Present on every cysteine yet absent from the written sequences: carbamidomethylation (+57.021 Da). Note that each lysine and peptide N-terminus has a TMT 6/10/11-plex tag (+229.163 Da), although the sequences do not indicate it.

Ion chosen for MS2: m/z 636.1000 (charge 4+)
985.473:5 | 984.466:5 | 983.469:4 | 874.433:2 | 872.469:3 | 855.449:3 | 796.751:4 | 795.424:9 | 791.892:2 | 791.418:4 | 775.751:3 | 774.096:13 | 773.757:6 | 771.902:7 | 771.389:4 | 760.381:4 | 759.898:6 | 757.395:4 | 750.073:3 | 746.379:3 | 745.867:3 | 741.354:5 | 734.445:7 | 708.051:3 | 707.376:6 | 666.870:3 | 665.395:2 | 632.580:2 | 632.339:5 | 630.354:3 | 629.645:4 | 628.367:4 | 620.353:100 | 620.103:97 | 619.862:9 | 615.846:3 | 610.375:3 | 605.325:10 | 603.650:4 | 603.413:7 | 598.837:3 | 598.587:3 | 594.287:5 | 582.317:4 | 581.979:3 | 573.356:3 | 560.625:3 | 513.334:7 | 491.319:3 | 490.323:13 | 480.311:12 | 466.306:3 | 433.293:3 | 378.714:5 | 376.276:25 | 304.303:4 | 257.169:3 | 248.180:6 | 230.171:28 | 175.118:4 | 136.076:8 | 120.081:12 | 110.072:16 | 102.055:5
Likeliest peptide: MQLKPM[Oxidation]EINPEMLNK with a sodium ion in place of a proton (+21.982 Da); the site is not settled [30%] or MQLKP[Oxidation]MEINPEMLNK with a sodium ion in place of a proton (+21.982 Da); the site is not settled [5%] or none of these [65%]
The site of the modification is ambiguous.
Observed mass: 2540.371 Da
Peak annotations under the best match: 376.276 = y1 +K; 490.323 = y2 +N; 603.413 = y3 +L; 734.445 = y4 +M; 605.325 = y8²⁺; 791.892 = y11²⁺ +PM[Oxidation]E; 480.311 = b4²⁺; 666.870 = b7²⁺ +PM[Oxidation]E; 759.898 = y11-CH4SO²⁺; 620.103 = precursor-CH4SO⁴⁺; 102.055 = immonium E; 230.171 = cleaved tag; 620.353 = precursor-CH4SO⁴⁺ isotope

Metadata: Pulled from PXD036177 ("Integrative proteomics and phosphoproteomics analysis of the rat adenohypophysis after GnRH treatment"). Sample species: Rattus norvegicus. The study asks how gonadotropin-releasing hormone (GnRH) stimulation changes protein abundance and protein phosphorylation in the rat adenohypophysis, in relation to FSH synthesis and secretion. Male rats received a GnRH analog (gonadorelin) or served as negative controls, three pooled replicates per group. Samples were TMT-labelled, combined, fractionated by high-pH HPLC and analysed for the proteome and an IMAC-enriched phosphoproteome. Recorded for this sample: material: adenohypophysis; multiplexed conditions: negative control and GnRH (gonadorelin) treated. Protease: trypsin. Tandem mass spectra were obtained on Q Exactive HF by means of HCD fragmentation.